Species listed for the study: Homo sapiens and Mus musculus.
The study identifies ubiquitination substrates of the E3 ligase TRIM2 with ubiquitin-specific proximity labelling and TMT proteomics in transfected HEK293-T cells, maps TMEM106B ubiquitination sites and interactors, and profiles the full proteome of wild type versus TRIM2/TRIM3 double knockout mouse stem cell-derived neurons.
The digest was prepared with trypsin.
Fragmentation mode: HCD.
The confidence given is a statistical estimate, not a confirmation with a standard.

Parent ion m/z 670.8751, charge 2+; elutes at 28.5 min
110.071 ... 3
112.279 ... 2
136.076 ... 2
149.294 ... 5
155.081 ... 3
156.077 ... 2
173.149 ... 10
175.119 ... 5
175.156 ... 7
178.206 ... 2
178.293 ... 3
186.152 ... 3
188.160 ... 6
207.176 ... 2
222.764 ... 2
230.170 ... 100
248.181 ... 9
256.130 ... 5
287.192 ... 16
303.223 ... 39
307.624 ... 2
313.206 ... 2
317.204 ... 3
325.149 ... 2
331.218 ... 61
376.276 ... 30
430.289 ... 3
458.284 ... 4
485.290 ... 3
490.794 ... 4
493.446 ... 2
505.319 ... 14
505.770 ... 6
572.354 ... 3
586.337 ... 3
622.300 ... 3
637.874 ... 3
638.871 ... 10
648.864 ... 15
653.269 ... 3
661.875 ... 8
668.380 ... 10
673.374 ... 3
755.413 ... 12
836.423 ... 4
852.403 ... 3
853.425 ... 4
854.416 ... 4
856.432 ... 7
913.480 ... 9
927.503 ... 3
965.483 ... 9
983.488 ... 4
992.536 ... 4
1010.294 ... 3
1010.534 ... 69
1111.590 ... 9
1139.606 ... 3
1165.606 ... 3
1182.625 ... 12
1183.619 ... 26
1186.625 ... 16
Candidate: [+229.1629]-TPGTSYEK[+229.1629] (firm, 99%)
Mods: a TMT 6/10/11-plex tag on the N-terminus and a TMT 6/10/11-plex tag on K8
Molecular formula: C54[13C]8H99N11[15N]2O19
Share of listed intensity explained: 63%
Precursor neutral mass: 1339.736 Da
Order taken from the database: none
Assigned peaks:
136.076,Y immonium
155.081,int. PG
230.170,whole tag
256.130,int. PGT
303.223,a1
331.218,b1
376.276,y1
485.290,b3
505.319,y2
505.770,y7++
586.337,b4
661.875,p-H2O++
668.380,y3
673.374,b5
755.413,y4
836.423,b6
913.480,y6
965.483,b7
992.536,y7-H2O
1010.534,y7